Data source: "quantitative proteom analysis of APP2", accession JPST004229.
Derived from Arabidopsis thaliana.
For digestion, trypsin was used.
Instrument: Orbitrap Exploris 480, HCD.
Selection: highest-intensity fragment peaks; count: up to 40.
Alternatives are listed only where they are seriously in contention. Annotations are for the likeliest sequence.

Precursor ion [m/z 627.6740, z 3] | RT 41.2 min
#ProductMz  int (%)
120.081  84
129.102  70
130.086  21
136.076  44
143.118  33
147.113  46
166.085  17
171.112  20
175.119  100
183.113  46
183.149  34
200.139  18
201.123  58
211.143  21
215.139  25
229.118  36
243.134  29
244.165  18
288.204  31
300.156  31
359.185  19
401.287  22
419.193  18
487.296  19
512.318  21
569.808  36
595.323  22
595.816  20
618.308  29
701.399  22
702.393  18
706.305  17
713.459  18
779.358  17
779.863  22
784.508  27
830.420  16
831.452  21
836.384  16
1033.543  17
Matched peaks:
- y1, 147.11
- y8, 831.45
- y10, 1033.54
- y1-18, 129.10
- y1-17, 130.09
- b6-18^2, 359.19
- a2, 200.14
Interpretation: QVQEIHLTTSLEQGGIK (uncertain)
Neutral mass: 1880.000 Da